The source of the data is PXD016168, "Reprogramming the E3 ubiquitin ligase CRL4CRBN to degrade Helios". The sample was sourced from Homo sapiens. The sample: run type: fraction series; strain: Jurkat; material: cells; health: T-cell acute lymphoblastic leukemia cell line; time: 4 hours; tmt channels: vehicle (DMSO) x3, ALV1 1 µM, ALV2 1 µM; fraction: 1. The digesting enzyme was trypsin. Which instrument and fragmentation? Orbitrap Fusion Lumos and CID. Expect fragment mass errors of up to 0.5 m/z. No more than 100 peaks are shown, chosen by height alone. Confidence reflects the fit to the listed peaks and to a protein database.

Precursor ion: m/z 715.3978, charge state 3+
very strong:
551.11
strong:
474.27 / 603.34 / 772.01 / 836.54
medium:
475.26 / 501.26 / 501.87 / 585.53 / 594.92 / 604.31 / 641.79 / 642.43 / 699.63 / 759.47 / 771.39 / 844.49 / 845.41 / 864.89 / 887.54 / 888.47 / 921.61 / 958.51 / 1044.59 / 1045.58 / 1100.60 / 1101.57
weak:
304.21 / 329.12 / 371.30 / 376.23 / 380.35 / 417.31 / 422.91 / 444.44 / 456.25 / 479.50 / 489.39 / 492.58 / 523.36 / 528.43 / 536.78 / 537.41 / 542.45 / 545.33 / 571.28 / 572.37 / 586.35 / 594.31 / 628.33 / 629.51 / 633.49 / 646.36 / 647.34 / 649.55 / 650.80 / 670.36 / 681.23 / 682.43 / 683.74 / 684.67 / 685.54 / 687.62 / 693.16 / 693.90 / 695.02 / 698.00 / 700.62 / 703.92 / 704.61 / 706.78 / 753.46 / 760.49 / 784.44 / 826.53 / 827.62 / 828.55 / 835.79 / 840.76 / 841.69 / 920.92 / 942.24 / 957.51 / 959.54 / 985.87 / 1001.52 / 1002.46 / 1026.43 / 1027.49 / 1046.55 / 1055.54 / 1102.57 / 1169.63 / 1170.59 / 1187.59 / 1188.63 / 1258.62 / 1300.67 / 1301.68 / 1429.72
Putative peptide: [+229.1629]-SLDTLQNVSLQLEGLER (prob. 99%)
Modified residues: a TMT 6/10/11-plex tag on the N-terminus; Monoisotopic mass: 2143.1688 Da; From protein: Protein Daple (CCDC88C, Q9P219); Protein's organism: Homo sapiens; Observed mass: 2143.172 Da
Annotated peaks: y2 304.21, y3 417.31, y4-H2O 456.25, y4 474.27, y4 isotope 475.26, b7 2+ 501.26, b3 545.33, b8 2+ 551.11, b9-H2O 2+ 585.53, b9 2+ 594.31, y5 603.34, y5 isotope 604.31, y11 2+ 629.51, b10-H2O 2+ 641.79, b4 646.36, b5 759.47, b5 isotope 760.49, b12 2+ 771.39, y7 844.49, b14 2+ 864.89, b6 887.54, y8 957.51, b7 1001.52, y9 1044.59, b8 1100.60, b9-H2O 1169.63, b9 1187.59, b10 1300.67